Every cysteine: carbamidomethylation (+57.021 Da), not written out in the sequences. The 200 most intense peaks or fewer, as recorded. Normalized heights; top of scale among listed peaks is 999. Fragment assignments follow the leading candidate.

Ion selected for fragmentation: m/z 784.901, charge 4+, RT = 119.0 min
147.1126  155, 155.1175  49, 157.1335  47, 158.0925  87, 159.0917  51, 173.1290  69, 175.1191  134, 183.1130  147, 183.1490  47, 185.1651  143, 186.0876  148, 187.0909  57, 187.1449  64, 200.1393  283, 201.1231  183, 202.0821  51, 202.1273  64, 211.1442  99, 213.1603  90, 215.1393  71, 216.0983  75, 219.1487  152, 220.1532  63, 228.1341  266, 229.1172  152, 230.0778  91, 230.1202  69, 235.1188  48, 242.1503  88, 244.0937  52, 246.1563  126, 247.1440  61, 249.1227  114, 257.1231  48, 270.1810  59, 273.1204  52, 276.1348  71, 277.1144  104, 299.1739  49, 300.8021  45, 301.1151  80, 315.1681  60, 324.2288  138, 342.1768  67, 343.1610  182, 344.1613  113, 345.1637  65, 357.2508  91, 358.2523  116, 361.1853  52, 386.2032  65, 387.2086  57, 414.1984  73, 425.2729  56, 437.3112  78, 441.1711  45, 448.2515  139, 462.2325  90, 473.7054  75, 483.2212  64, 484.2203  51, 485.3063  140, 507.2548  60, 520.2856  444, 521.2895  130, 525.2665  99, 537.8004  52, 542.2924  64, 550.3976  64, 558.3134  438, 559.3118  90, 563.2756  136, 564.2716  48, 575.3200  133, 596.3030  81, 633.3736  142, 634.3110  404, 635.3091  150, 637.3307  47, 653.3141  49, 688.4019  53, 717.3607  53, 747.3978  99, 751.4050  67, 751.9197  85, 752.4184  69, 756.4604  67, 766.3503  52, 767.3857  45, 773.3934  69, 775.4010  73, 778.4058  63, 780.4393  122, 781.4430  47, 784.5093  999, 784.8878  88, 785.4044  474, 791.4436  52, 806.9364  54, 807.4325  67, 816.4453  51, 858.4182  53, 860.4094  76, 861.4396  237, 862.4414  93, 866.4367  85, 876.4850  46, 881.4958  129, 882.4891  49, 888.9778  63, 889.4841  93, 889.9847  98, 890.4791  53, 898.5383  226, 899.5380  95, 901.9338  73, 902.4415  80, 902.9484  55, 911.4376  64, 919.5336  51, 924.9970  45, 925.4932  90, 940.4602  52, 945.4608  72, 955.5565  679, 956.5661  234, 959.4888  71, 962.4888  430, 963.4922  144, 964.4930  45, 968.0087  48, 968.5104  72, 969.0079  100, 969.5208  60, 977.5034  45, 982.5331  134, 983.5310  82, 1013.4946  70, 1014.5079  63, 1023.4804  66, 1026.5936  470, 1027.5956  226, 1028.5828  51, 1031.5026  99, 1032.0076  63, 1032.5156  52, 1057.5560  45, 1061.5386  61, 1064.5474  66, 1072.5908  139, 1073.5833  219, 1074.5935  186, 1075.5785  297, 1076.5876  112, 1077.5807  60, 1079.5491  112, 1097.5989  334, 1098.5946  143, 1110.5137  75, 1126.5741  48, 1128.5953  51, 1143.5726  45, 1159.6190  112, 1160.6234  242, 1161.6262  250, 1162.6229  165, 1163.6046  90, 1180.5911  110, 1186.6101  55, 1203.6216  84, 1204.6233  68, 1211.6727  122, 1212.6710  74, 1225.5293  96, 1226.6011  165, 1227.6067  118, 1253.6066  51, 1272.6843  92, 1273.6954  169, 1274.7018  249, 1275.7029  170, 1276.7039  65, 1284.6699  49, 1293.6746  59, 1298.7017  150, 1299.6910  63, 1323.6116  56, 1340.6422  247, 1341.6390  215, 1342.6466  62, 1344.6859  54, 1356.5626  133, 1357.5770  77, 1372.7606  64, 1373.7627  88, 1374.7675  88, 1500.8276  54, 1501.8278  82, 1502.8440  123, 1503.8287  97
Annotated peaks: 175.1191 (y1) | 448.2515 (y4) | 563.2756 (y5) | 634.3110 (y6) | 747.3978 (y7) | 861.4396 (y8) | 962.4888 (y9) | 1075.5785 (y10) | 1203.6216 (y11) | 229.1172 (b2) | 575.3200 (b5) | 775.4010 (b7) | 1013.4946 (b9) | 507.2548 (b9++) | 1126.5741 (b10) | 637.3307 (b11++) | 1344.6859 (b12) | 773.3934 (b14++) | 1031.5026 (b19++) | 158.0925 (y1-NH3) | 945.4608 (y9-NH3) | 1057.5560 (y10-H2O) | 1186.6101 (y11-NH3) | 1298.7017 (y12-H2O) | 315.1681 (b6-NH3++) | 858.4182 (b16-H2O++) | 901.9338 (b17-H2O++) | 1079.5491 (b20-NH3++) | 201.1231 (a2) | 1098.5946 (a10) | 273.1204 (int(ASN)) | 414.1984 (int(NIAN(deam))) | 462.2325 (int(DKFA)) | 202.1273 (a2 M+1) | 635.3091 (y6 M+1) | 862.4414 (y8 M+1) | 902.4415 (b17-H2O++ M+1) | 902.9484 (b17-H2O++ M+2) | 963.4922 (y9 M+1) | 964.4930 (y9 M+2) | 1032.0076 (b19++ M+1) | 1032.5156 (b19++ M+2) | 1076.5876 (y10 M+1) | 1204.6233 (y11 M+1)
Interpretation: LDKFAAEHTIFASNTSSLQITNIAN(deam)ATTR (98%)
PTMs: deamidation on N25
Molecular formula: C136H218N38O47
Explained intensity: 22%
Bond coverage: 17 of 28
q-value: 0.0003
Taxon: Rattus norvegicus
Precursor neutral mass: 3135.575 Da

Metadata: Sample source (organism): Rattus norvegicus. Sample details: strain: Sprague-Dawley; material: liver; treatment: none (standard diet alone); dose: 0 mg/kg body weight; medium: standard diet; time: 12 weeks. Digested with trypsin. Fragmentation by HCD; spectra measured on Q Exactive.